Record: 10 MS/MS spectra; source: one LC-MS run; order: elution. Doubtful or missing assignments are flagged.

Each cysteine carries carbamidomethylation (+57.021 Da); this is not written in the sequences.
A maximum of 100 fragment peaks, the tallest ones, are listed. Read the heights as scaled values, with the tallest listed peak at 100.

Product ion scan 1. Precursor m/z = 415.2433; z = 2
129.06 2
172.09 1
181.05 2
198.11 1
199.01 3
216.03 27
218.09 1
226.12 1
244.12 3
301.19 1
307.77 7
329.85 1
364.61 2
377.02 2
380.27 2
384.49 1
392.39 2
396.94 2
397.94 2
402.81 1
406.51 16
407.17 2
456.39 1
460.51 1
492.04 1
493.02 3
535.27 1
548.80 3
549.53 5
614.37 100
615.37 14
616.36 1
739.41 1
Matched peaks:
y6 614.37
y6++ 307.77
b2 +TN 216.03
y1-H2O 129.06
b2-NH3 199.01
precursor-H2O++ 406.51
y6 M+1 615.37
Assignment: TNPSLVAK - 60%
Measured neutral mass: 828.472 Da

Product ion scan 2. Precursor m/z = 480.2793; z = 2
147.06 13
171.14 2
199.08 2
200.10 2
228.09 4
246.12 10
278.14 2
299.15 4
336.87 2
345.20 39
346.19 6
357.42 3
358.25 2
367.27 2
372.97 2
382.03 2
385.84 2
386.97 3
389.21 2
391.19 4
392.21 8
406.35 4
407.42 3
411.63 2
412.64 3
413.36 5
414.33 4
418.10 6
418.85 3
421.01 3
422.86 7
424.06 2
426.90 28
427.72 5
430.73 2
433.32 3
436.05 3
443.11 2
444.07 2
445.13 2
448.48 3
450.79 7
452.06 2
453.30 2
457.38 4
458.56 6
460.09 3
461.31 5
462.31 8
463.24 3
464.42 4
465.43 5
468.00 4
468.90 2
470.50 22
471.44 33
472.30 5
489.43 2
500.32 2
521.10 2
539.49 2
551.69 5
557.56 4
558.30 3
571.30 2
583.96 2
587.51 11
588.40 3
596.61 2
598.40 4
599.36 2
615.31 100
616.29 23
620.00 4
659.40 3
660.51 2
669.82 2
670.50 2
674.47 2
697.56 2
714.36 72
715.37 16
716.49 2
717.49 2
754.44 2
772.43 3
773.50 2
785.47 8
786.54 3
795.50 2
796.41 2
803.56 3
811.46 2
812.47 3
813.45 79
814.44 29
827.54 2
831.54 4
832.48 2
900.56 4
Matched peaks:
y1 +K 147.06
y2 +V 246.12
y3 +V 345.20
y6 +ITD 674.47
b5 615.31
b6 +V 714.36
b7 +V 813.45
b7-NH3 796.41
a7 or y7-H2O 785.47
precursor-H2O++ 471.44
b5 M+1 616.29
b6 M+1 715.37
b7 M+1 814.44
Assignment: REITDVVK - 99%
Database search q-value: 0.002
From protein: Transaldolase (tal, P19669)
Measured neutral mass: 958.544 Da

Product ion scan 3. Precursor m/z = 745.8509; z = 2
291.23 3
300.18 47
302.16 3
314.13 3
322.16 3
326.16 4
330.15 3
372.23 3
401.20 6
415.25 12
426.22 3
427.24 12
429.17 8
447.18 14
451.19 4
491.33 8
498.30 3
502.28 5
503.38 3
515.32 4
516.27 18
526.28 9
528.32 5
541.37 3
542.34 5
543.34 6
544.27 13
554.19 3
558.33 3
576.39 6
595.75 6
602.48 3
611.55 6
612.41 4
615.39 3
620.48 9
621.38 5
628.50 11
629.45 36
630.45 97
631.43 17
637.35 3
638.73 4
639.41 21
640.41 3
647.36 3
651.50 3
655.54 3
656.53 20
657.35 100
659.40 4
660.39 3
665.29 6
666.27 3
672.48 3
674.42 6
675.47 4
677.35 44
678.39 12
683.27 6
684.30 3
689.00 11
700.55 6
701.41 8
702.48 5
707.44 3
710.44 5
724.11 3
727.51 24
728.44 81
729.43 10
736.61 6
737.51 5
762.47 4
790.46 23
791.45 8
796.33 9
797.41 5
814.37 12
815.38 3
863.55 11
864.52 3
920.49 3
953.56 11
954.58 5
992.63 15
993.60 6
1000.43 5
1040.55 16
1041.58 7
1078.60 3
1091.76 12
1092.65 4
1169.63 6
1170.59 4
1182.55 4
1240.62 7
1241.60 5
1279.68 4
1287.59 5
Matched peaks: -
Assignment: no peptide assigned
Measured neutral mass: 1489.687 Da

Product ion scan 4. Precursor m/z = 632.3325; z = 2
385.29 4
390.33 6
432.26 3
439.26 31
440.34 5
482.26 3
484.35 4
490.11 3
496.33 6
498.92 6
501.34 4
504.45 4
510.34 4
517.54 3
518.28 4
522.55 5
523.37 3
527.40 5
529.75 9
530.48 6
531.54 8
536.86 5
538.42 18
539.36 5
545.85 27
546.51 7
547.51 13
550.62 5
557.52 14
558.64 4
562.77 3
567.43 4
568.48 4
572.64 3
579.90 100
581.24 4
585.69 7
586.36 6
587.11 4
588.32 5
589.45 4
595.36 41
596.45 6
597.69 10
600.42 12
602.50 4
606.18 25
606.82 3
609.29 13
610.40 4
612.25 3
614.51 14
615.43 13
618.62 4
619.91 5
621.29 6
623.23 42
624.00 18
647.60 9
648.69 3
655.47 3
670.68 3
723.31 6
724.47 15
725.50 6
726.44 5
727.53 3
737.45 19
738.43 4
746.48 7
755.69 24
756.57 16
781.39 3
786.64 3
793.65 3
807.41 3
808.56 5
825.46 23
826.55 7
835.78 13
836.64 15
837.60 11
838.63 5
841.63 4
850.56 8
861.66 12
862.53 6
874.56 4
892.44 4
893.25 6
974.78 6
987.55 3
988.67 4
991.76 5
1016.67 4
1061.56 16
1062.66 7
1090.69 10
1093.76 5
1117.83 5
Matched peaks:
y3 +YEK 439.26
y5 +AV 609.29
y6 +Q 737.45
y7 +L 850.56
y9++ +DQ 547.51
b5 527.40
b8 +QAV 825.46
b5-NH3 510.34
y4 or y9-H2O++ 538.42
precursor-H2O++ 623.23
y3 M+1 440.34
y5 M+1 610.40
y6 M+1 738.43
b8 M+1 826.55
Assignment: GLDQLQAVYEK - 99%
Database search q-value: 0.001
From protein: Fructosamine deglycase FrlB (frlB, O32157)
Measured neutral mass: 1262.650 Da

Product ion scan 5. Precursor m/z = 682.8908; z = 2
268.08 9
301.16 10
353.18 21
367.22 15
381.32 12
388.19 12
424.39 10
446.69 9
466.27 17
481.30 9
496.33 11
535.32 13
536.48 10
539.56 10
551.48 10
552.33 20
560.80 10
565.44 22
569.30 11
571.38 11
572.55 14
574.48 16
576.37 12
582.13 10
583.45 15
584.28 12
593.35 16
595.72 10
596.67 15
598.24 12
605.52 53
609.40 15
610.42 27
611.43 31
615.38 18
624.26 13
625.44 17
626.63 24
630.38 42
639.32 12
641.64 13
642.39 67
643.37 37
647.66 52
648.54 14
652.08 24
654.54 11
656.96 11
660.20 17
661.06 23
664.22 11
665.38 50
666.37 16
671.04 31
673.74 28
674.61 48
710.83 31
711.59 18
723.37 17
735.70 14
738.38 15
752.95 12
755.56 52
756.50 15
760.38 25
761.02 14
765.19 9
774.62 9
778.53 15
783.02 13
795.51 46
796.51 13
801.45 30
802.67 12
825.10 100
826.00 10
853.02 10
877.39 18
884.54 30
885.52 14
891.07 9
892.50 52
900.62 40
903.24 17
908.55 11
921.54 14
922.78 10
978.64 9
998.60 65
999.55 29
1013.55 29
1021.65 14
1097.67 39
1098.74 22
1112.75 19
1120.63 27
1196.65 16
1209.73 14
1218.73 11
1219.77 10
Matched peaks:
y6 642.39
y7 +L 755.56
y8 +E 884.54
y9 +N 998.60
y10 +V 1097.67
y11 +V 1196.65
y12++ +P 647.66
b3 +APV 268.08
b4 +V 367.22
b5 +N 481.30
b6 +E 610.42
b7 +L 723.37
b12 1218.73
y6-NH3 625.44
b6-NH3 593.35
y6 M+1 643.37
y7 M+1 756.50
y8 M+1 885.52
y9 M+1 999.55
y10 M+1 1098.74
b12 M+1 1219.77
Assignment: APVVNELPIEGVK - 99%
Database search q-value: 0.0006
From protein: Iron-sulfur cluster assembly protein SufD (sufD, O32165)
Measured neutral mass: 1363.767 Da

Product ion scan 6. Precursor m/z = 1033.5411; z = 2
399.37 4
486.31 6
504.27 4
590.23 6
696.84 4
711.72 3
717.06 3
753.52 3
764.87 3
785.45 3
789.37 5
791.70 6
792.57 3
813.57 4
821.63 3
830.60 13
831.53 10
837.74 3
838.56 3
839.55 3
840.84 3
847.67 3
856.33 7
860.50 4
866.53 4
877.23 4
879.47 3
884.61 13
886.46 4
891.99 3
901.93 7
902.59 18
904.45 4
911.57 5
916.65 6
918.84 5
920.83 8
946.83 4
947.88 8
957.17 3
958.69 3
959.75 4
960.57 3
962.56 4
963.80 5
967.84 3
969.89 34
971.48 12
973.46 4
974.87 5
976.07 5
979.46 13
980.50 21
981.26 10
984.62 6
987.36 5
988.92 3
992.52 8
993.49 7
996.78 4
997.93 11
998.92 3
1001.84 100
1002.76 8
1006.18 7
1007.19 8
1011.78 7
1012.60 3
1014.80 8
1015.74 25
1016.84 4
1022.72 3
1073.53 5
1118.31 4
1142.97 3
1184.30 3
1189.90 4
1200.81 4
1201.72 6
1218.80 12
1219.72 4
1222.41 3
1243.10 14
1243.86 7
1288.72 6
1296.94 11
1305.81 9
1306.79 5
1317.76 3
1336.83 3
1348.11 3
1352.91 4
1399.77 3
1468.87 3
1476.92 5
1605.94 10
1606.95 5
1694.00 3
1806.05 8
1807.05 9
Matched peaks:
y7 866.53
y8 +R 1022.72
y10 +PV 1218.80
y11 +S 1305.81
y12 +Y 1468.87
b12 1476.92
b13 +E 1605.94
b15 +SI 1806.05
y10-NH3 1201.72
y11-NH3 1288.72
y14-NH3 1694.00
b7-H2O 830.60
y10 M+1 1219.72
y11 M+1 1306.79
b13 M+1 1606.95
b15 M+1 1807.05
Assignment: LIEQ[Deamidated]LYSPVRFEESINK - 95%
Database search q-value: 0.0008
From protein: Malonyl CoA-acyl carrier protein transacylase (fabD, P71019)
Measured neutral mass: 2065.068 Da

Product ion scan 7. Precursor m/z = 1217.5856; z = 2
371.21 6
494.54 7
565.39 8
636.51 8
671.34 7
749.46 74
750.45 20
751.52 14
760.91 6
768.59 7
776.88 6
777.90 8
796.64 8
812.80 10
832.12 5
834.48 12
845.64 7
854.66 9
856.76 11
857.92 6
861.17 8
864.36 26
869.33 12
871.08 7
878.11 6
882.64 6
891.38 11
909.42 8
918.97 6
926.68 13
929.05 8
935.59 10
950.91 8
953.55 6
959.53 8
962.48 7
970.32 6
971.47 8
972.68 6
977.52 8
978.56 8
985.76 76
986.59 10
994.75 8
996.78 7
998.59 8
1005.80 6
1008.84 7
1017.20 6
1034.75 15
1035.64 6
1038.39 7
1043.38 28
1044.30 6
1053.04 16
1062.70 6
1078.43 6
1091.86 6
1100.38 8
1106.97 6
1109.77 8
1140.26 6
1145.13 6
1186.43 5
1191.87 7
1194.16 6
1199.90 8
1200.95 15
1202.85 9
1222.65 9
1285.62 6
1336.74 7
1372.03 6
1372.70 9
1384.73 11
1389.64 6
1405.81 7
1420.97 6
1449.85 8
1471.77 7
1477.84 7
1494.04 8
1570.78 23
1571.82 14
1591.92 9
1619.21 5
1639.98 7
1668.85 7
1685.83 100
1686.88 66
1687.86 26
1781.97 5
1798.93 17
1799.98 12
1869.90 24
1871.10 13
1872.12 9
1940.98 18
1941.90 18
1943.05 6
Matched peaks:
y5 565.39
y6 +A 636.51
y7 +L 749.46
y10 +VVD 1062.70
y15 1639.98
y18++ +NES 985.76
y19++ +D 1043.38
b11 1372.70
b12 +V 1471.77
b13 +V 1570.78
b14 +D 1685.83
b15 +L 1798.93
b16 +A 1869.90
b16++ 935.59
b17 +A 1940.98
b7-H2O 834.48
b14-NH3 1668.85
b15-NH3 1781.97
y7 M+1 750.45
b13 M+1 1571.82
b14 M+1 1686.88
b15 M+1 1799.98
b17 M+1 1941.90
Assignment: WYDNESGYSNRVVDLAAYIAK - 99%
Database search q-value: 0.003
From protein: Glyceraldehyde-3-phosphate dehydrogenase 1 (gapA, P09124)
Measured neutral mass: 2433.157 Da

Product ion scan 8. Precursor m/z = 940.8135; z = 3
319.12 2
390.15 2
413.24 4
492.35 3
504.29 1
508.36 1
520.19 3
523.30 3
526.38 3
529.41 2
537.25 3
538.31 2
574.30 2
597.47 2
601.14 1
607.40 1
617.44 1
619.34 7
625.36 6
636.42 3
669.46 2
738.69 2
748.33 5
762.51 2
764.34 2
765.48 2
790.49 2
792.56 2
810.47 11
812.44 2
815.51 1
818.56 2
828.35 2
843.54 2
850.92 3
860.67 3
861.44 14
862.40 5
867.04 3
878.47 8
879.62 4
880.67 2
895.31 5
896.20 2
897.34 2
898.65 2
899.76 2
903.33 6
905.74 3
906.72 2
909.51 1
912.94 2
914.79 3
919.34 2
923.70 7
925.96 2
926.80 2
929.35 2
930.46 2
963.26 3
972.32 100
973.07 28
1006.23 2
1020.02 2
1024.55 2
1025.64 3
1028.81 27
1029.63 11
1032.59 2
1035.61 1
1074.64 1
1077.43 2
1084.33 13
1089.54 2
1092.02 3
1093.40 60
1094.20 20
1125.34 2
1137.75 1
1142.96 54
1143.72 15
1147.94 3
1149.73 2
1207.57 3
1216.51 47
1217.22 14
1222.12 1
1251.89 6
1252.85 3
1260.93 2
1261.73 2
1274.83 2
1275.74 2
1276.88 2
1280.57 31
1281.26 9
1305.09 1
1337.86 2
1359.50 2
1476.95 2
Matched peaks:
y4 523.30
y17++ 895.31
y18++ +G 923.70
y19++ +P 972.32
y20++ +L 1028.81
y21++ +E 1093.40
y22++ +V 1142.96
y23++ +F 1216.51
y24++ +A 1251.89
y25++ +G 1280.57
b4 390.15
b5 +F 537.25
b6 +V 636.42
b8 +EL 878.47
b22++ 1092.02
y21-H2O++ 1084.33
b5-NH3 520.19
b6-NH3 619.34
b7-NH3 748.33
b8-NH3 861.44
b8-NH3 M+1 862.40
b8 M+1 879.62
Assignment: NFGAFVELPGGSTGLVHISEVADNYVK - 99%
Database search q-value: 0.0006
From protein: Uncharacterized protein YabR (yabR, P37560)
Measured neutral mass: 2819.419 Da

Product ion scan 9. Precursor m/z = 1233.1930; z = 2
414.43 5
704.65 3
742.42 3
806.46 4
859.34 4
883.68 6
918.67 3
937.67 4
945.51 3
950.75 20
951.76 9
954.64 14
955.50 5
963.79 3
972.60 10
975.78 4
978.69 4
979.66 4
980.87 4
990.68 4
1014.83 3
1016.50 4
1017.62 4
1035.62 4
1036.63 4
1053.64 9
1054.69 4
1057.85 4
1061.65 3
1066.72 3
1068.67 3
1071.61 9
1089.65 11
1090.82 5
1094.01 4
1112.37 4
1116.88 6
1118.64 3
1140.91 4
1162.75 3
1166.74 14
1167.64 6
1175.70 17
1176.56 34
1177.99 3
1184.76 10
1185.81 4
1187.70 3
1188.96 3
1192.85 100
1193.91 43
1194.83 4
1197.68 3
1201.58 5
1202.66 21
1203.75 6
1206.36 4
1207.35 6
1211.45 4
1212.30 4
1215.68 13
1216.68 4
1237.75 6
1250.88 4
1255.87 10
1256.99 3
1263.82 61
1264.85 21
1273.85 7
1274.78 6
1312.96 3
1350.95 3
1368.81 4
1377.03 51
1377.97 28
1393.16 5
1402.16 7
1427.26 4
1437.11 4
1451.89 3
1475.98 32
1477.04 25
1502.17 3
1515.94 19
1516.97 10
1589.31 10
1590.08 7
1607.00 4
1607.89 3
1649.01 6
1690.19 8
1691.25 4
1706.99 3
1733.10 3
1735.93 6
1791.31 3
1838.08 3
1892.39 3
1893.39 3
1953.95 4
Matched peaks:
y4 414.43
y9 883.68
y12 +PLV 1192.85
y13 +A 1263.82
y14 +L 1377.03
y15 +V 1475.98
y17 +TL 1690.19
y18 +T 1791.31
b11 990.68
b12 +V 1089.65
b13 +L 1202.66
b14 +A 1273.85
b20 1838.08
b11-H2O 972.60
b12-H2O 1071.61
b13-H2O 1184.76
b14-H2O 1255.87
b19-H2O 1706.99
a12 1061.65
b12 M+1 1090.82
b13-H2O M+1 1185.81
y12 M+1 1193.91
b13 M+1 1203.75
b14-H2O M+1 1256.99
y13 M+1 1264.85
b14 M+1 1274.78
y14 M+1 1377.97
y15 M+1 1477.04
y17 M+1 1691.25
Assignment: STGGVGDTTTLVLAPLVAALDVPVAK - 90%
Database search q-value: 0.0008
From protein: Pyrimidine-nucleoside phosphorylase (pdp, P39142)
Measured neutral mass: 2464.371 Da

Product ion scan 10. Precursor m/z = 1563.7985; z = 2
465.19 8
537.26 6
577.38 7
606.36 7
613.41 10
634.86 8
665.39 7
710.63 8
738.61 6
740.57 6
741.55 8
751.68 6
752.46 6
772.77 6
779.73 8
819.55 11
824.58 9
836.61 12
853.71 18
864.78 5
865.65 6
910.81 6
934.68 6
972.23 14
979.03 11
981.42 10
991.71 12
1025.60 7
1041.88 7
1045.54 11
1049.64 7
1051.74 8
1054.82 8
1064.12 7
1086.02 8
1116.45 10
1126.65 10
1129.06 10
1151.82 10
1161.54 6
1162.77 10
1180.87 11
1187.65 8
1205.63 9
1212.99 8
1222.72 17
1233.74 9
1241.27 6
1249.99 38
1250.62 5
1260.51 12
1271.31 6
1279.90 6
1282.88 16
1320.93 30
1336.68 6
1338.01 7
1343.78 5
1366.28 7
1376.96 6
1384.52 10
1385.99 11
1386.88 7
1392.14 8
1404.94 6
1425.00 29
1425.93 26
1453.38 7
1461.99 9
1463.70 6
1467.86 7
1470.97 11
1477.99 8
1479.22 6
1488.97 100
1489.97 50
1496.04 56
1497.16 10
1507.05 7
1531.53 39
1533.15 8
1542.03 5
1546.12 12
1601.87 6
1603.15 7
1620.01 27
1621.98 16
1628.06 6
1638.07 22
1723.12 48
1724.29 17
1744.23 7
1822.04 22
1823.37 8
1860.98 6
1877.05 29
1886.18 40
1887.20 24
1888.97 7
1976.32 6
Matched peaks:
y7 819.55
y9 +TE 1049.64
y10 +L 1162.77
y11 +S 1249.99
y12 +A 1320.93
y14 +PA 1488.97
y16 +YA 1723.12
y17 +Y 1886.18
y28++ 1477.99
b8 740.57
b9 +L 853.71
b10 +G 910.81
b11 +N[Deamidated] 1025.60
b17 1638.07
b20 +PAA 1877.05
y14-H2O 1470.97
y15-H2O 1542.03
b9-NH3 836.61
b13-H2O 1151.82
b14-H2O 1222.72
b17-H2O 1620.01
a12 1054.82
y14 M+1 1489.97
y16 M+1 1724.29
y17 M+1 1887.20
Assignment: GGGEIVNLLGN[Deamidated]GSAYYAPAASLTEM[Oxidation]VEAILK via the M+1 peak - 75%
Measured neutral mass: 3125.582 Da (M+1 peak)

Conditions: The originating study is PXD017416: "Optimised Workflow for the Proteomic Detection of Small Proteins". Species of origin: Bacillus subtilis subsp. subtilis str. 168. Experimental condition: strain: 168 trp+; material: cells (intracellular proteins); extract: Lys-C digest; method: LTQ Orbitrap Elite, CID. The method of fragmentation was CID. MS2 resolution: low (0.5 m/z tolerance).